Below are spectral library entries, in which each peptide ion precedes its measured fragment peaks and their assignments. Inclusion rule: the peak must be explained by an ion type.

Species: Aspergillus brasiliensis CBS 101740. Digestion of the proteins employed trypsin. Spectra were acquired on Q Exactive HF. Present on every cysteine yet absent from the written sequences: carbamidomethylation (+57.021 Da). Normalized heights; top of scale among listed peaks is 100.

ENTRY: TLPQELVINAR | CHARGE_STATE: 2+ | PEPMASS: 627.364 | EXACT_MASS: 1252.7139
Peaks
101.07 [24.23] immonium Q;
175.12 [37.38] y1+;
187.14 [90.43] a2+;
215.14 [23.96] b2+;
226.12 [71.58] internal PQ;
462.77 [34.45] y8-H2O++;
468.24 [20.95] internal LPQE;
473.28 [42.33] y4+;
511.78 [41.14] y9-NH3++;
520.30 [54.98] y9++;
572.35 [27.37] y5+;
685.43 [37.79] y6+;
814.48 [100.00] y7+;
942.53 [27.88] y8+;
1039.58 [46.09] y9+
Confidence: 0.99

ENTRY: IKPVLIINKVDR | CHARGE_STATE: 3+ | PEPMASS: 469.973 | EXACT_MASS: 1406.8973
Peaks
101.11 [6.00] immonium K;
175.12 [47.48] y1+;
242.19 [20.67] b2+;
290.15 [6.99] y2+;
310.21 [74.80] internal PVL;
372.72 [10.22] y6++;
389.21 [17.51] y3+;
389.58 [15.64] y10+++;
423.30 [21.57] internal PVLI;
429.26 [19.41] y7++;
485.81 [47.61] y8++;
517.31 [7.09] y4+;
535.34 [19.53] y9++;
575.36 [9.01] y10-NH3++;
583.87 [61.89] y10++;
631.35 [55.59] y5+;
744.43 [87.61] y6+;
840.49 [8.45] y7-NH3+;
857.52 [75.96] y7+;
970.60 [100.00] y8+;
1069.66 [15.45] y9+
Confidence: 0.99